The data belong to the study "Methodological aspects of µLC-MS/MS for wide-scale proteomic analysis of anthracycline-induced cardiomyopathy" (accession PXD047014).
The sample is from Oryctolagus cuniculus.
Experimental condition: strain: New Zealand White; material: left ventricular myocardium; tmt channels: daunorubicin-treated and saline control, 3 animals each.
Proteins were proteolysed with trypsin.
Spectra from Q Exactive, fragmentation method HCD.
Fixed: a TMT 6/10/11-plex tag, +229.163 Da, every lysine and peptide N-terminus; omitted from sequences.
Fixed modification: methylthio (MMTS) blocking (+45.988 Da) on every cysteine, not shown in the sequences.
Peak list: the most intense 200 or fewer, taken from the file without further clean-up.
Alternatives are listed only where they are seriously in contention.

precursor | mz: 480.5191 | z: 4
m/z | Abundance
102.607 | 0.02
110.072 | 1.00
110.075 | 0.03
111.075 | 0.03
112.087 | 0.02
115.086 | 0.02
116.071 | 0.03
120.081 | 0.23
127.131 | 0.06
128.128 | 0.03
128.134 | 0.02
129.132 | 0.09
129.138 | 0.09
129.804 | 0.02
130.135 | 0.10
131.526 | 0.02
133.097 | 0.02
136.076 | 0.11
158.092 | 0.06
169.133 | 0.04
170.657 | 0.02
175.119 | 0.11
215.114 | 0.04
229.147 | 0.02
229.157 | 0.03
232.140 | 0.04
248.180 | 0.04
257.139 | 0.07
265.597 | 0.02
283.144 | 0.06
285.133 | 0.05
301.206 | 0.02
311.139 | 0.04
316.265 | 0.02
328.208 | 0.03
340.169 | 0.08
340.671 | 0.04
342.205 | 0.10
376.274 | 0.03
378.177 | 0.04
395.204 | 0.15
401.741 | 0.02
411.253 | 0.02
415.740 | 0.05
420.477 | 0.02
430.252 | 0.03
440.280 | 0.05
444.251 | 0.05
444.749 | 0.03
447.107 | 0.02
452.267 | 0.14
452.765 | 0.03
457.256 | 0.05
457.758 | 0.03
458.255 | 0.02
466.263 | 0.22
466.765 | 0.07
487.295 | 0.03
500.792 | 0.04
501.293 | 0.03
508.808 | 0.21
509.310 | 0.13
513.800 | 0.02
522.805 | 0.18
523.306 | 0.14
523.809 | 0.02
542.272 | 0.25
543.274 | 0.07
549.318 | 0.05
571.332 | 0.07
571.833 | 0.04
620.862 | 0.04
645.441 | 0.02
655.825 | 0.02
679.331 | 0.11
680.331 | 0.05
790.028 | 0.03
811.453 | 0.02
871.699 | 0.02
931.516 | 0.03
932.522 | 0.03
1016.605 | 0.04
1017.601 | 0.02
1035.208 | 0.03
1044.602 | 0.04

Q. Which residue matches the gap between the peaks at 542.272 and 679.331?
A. The observed gap, 137.059, agrees with the residue mass of histidine (H), 137.059.

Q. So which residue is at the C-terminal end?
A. Arginine, written R.

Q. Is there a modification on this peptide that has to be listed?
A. Nope.

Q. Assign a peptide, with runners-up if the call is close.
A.
1. ARPEFTLPVHFYGR, very high

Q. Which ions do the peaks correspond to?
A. 110.072 immonium H | 111.075 immonium H iso1 | 112.087 immonium R-NH3 | 120.081 immonium F | 127.131 reporter ion | 128.128 reporter ion | 128.134 reporter ion | 129.132 reporter ion | 129.138 reporter ion | 130.135 reporter ion | 136.076 immonium Y | 158.092 y1-NH3 | 175.119 y1 | 215.114 y2-NH3 | 229.157 b2++ | 232.140 y2 | 257.139 int(HF-CO) | 283.144 int(FY-CO) | 285.133 int(HF) | 301.206 b1 | 311.139 int(FY) | 340.169 y5++ | 340.671 y5++ iso1 | 342.205 b4++ | 378.177 y3-NH3 | 395.204 y3 | 415.740 b5++ | 440.280 b2-NH3 | 457.256 b6-H2O++ | 457.758 b6-H2O++ iso1 | 466.263 b6++ | 466.765 b6++ iso1 | 513.800 b7-H2O++ | 522.805 b7++ | 523.306 b7++ iso1 | 523.809 b7++ iso2 | 542.272 y4 | 543.274 y4 iso1 | 571.332 b8++ | 571.833 b8++ iso1 | 620.862 b9++ | 679.331 y5 | 680.331 y5 iso1 | 931.516 b6 | 932.522 b6 iso1 | 1016.605 a7 | 1017.601 a7 iso1 | 1044.602 b7

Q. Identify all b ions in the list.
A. b1, b2, b4, b5, b6, b7, b8 and b9.

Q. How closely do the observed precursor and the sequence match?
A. The calculated m/z comes out at 480.5177, for an error of +2.9 ppm.